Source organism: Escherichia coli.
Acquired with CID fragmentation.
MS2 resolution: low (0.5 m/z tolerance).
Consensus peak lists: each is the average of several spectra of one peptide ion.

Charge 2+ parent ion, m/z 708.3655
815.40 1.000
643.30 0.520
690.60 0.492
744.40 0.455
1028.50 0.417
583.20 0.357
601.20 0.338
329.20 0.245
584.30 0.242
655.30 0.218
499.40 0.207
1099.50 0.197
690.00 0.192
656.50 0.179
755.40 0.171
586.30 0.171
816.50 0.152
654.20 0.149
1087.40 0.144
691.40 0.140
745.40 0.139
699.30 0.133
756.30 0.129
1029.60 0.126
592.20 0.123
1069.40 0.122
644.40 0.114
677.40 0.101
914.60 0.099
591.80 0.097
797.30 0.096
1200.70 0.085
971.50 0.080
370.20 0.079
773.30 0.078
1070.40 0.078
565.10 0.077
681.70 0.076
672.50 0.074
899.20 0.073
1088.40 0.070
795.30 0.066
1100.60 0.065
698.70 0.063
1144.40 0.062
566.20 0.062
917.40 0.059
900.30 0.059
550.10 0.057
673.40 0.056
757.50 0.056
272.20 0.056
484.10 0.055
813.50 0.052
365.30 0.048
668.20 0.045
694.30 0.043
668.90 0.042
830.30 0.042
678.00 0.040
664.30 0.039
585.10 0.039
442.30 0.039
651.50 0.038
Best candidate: NTTAGGVATGSGLGPR (confidence 99%)
Molecular formula: C57H98N20O22 | Share of listed intensity explained: 70% | Cleavages seen: 14 of 15 | Protein's organism: Escherichia coli | Stretches of unproven order: P15-R16
Labelled peaks:
  272.20 y(2) +PR
  329.20 y(3) +G
  442.30 y(4) +L
  499.40 y(5) +G
  586.30 y(6) +S
  643.30 y(7) +G
  744.40 y(8) +T
  815.40 y(9) +A
  914.60 y(10) +V
  971.50 y(11) +G
  1028.50 y(12) +G
  1099.50 y(13) +A
  1200.70 y(14) +T
  651.50 y(15) 2+ +T
  601.20 b(7)
  773.30 b(9) +AT
  830.30 b(10) +G
  917.40 b(11) +S
  1087.40 b(13) +GL
  1144.40 b(14) +G
  797.30 y(9)-H2O
  591.80 y(14)-H2O 2+
  370.20 b(4)-H2O
  484.10 b(6)-H2O
  583.20 b(7)-H2O
  654.20 b(8)-H2O
  655.30 b(8)-NH3
  755.40 b(9)-H2O
  1069.40 b(13)-H2O
  699.30 precursor-H2O 2+
  644.40 y(7) isotope
  745.40 y(8) isotope
  816.50 y(9) isotope
  1029.60 y(12) isotope
  1088.40 b(13) isotope
  1100.60 y(13) isotope